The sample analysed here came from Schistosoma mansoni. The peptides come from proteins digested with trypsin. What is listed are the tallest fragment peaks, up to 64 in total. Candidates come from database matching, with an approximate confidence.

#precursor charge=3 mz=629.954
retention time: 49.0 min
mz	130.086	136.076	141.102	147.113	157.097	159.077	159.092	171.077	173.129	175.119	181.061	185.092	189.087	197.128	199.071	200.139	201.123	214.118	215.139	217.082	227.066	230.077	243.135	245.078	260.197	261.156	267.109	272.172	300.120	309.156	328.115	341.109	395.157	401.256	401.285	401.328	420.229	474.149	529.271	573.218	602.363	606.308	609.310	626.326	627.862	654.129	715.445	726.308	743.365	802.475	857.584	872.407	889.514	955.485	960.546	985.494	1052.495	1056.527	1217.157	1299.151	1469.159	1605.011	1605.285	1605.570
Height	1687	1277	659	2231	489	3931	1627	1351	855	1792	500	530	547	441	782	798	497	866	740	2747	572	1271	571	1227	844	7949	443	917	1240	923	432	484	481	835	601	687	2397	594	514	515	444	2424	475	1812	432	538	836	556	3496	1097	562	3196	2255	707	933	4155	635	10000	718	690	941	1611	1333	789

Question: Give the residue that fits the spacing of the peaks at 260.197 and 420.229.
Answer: Taking the difference yields 160.032, in agreement with cysteine (C) with carbamidomethylation, residue mass 160.031.

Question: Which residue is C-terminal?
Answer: K, lysine.

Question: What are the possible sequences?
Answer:
1) SATDEDNVALEHWC(cam)LK [99%]

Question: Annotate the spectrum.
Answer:
* 147.113 = y1
* 260.197 = y2
* 420.229 = y3
* 606.308 = y4
* 743.365 = y5
* 872.407 = y6
* 985.494 = y7
* 1056.527 = y8
* 159.077 = b2
* 130.086 = y1-NH3
* 626.326 = y10-H2O++
* 726.308 = b13-NH3++
* 189.087 = TD-CO internal
* 199.071 = TD-H2O internal
* 214.118 = NV internal
* 215.139 = LE-CO internal
* 217.082 = TD internal
* 227.066 = DE-H2O internal
* 230.077 = DN internal
* 243.135 = LE internal
* 245.078 = DE internal
* 267.109 = EH internal
* 474.149 = DEDN internal
* 159.092 = immonium W

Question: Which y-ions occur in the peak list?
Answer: y1, y2, y3, y4, y5, y6, y7 and y8.